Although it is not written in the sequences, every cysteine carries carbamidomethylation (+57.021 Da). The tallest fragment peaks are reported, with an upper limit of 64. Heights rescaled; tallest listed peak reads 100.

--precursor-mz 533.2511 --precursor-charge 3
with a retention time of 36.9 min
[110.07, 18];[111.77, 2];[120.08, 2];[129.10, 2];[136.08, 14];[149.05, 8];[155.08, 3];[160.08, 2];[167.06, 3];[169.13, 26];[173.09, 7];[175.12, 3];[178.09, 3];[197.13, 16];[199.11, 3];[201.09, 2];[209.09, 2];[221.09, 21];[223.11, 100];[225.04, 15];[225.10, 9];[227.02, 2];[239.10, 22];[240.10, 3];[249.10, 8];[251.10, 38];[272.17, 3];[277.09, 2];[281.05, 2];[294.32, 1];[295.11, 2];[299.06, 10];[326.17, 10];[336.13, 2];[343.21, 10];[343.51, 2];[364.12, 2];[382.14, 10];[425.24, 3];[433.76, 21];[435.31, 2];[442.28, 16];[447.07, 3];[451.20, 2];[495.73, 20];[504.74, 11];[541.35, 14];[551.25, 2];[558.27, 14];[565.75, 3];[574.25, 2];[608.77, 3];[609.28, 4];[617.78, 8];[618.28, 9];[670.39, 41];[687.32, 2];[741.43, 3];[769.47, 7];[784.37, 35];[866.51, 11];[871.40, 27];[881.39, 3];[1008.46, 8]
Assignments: 175.12 = y(1), 558.27 = y(4), 687.32 = y(5), 784.37 = y(6), 871.40 = y(7), 1008.46 = y(8), 504.74 = y(8)^2+, 617.78 = y(10)^2+, 251.10 = b(2), 495.73 = y(8)-H2O^2+, 608.77 = y(10)-H2O^2+, 223.11 = a(2), 225.10 = int HS, 451.20 = int PEHS, 110.07 = imm H, 136.08 = imm Y, 609.28 = y(10)-H2O^2+ 13C, 618.28 = y(10)^2+ 13C
Putative IDs: {"SYIPEHSPEYYGR": "confident"}
Mods: none
Elemental formula: C73H100N18O23
Theoretical neutral mass: 1596.7209 Da
Error: +6.6 ppm
Matched intensity: 49%
Source protein: Homeobox protein Hox-C4 (HOXC4, P09017)
Location: 27-39
Species: Homo sapiens
Neutral mass: 1596.731 Da
Order not shown by the fragments: S1-Y2, P4-E5, Y10-G12

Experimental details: Species of origin: Homo sapiens. Tandem mass spectra were obtained by HCD.